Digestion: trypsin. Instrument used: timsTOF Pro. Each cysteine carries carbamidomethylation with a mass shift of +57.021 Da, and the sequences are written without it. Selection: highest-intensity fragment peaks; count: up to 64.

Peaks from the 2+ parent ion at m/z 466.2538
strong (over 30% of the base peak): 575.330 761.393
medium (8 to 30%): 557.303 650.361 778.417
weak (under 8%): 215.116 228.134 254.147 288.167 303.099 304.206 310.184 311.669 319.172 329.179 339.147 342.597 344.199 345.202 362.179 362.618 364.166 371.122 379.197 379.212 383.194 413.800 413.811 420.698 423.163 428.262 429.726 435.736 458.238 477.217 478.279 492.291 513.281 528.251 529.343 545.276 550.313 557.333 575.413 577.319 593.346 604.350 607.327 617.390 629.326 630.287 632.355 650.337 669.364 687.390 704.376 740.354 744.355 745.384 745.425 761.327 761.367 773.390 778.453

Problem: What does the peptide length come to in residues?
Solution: The peptide has 9 residues.

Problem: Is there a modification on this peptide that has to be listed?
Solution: No, none.

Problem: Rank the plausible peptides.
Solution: AVGEPVFGR
How sure: 99%
Lower-ranked matches: nothing close

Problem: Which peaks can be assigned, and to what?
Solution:
y2-NH3 215.12
b3 228.13
y5^2+ 288.17
PVF internal 344.20
y3-NH3 362.18
y3 379.21
VGEP internal 383.19
y4 478.28
y5 575.33
y6 704.38
y7-NH3 744.36
y7 761.39

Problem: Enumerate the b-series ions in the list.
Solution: b3.

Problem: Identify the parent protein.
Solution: 2-polyprenylphenol 6-hydroxylase accessory protein UbiB (ubiB, A0A0H3CCL8), residues 361 to 369.

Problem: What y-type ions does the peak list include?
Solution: y3, y4, y5, y6 and y7.

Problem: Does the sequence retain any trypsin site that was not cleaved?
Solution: There are none.